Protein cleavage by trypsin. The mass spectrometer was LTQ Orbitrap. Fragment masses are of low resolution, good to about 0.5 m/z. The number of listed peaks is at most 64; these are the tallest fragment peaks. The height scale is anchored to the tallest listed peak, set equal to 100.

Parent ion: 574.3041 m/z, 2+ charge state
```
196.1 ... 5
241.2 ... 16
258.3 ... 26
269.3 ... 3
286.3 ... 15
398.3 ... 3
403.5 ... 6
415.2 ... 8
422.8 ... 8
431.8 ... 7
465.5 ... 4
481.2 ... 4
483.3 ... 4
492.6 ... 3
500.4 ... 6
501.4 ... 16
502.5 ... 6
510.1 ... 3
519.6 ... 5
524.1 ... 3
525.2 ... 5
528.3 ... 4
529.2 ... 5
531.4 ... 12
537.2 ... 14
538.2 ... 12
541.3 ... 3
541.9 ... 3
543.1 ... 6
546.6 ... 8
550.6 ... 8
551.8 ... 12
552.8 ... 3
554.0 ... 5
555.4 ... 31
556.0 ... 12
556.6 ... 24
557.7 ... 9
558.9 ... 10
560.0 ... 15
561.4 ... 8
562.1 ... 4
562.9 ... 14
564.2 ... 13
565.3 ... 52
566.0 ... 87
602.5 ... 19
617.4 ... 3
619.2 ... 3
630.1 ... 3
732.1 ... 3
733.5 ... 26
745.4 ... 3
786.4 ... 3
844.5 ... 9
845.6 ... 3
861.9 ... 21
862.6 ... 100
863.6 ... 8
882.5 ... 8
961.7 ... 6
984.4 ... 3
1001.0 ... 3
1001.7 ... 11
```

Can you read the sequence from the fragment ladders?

Precursor m/z = 574.3041, charge = 2+, neutral mass = 1146.594 Da.

y ladder, read from the C-terminal end, beginning with water plus a proton (19.018):
y ion 531.4: +512.4 = residues left unassigned
y ion 602.5: +71.1 = A
y ion 733.5: +131.0 = M
y ion 862.6: +129.1 = E
y ion 961.7: +99.1 = V
Delta mass, final y ion to intact peptide (MH+): 185.9 = W

The b series is read from the N-terminus and starts from a proton (1.007):
b2 286.3: +285.3 = maybe E + R, or V + W; order not shown
b3 415.2: +128.9 = E
b5 617.4: +202.2 = maybe A + M, or D + S, or T + T; order not shown
b6 745.4: +128.0 = K/Q
b7 882.5: +137.1 = H
Subtract the last b ion from the whole peptide (MH+, less water): 247.1 = maybe C(+57.02) + S; order not shown

What the steps support is WVEMA(K/Q)H(247.1 Da); they leave the rest open.

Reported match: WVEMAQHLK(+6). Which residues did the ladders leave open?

- LK(+6): calculated 247.199, observed 247.1
Calculated mass 1146.595 Da; observed 1146.594 Da.

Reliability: high
Peak annotations:
258.3 → a2
286.3 → b2
415.2 → b3
431.8 → y7++
528.3 → b4-H2O
531.4 → y4
565.3 → precursor-H2O++
602.5 → y5
617.4 → b5
733.5 → y6
745.4 → b6
844.5 → y7-H2O
845.6 → y7-H2O M+1
862.6 → y7
863.6 → y7 M+1
882.5 → b7
961.7 → y8